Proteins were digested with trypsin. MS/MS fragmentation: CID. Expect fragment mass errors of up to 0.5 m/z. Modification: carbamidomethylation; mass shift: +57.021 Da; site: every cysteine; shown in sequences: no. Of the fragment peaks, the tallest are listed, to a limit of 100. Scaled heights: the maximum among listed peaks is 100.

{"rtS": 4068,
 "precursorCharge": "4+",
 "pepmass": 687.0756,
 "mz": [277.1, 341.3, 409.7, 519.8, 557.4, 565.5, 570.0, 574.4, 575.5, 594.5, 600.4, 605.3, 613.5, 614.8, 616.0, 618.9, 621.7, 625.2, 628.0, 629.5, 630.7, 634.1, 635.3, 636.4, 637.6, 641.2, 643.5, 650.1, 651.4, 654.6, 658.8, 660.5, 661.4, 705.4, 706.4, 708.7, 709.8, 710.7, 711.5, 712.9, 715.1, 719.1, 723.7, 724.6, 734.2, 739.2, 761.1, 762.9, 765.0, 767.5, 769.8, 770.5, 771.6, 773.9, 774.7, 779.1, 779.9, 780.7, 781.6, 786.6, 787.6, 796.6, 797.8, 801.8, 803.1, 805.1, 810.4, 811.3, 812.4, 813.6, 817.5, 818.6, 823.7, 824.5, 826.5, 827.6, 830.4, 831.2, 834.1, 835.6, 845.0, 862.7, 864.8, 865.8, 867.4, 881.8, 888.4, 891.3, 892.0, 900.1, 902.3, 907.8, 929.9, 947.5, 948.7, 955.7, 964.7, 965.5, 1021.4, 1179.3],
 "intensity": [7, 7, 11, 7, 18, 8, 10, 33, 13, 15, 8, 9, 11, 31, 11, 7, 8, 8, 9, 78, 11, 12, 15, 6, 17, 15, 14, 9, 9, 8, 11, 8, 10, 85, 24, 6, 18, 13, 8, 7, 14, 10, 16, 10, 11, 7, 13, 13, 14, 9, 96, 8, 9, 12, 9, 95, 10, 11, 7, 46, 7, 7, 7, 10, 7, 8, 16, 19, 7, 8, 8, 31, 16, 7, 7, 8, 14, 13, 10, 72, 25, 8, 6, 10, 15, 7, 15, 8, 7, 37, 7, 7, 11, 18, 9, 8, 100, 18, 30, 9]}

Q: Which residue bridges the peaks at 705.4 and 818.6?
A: The gap amounts to 113.2; the matching residue is leucine or isoleucine (L/I) at residue mass 113.1.

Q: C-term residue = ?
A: K, lysine.

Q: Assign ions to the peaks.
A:
b16^2+ 964.7
b13^2+ 779.1
y6 705.4
b14^2+ 835.6
b20^3+ 786.6
b15^2+ 900.1
y5 574.4
y7 818.6
b17^2+ 1021.4
y6 isotope 706.4
y8 947.5
b5 635.3
b12^2+ 715.1
y5 isotope 575.5
b6 734.2
y8 isotope 948.7
b20^2+ 1179.3
y15^2+ 892.0
b14-18^2+ 826.5
b5 isotope 636.4

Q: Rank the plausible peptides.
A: {"REDSM[+15.9949]VDNSQHLQIEELMNALEK": "firm, 99%"}

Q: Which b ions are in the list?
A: b5, b6, b12, b13, b14, b15, b16, b17 and b20.

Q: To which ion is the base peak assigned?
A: m/z 964.7 represents b16^2+, namely the first 16 residues (REDSMVDNSQHLQIEE), charge 2+.

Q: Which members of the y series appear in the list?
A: y5, y6, y7, y8 and y15.

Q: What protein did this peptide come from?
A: ERC protein 2 (Erc2, Q6PH08, Mus musculus), residues 789 to 811; the same sequence is also encoded elsewhere (other genes: 1).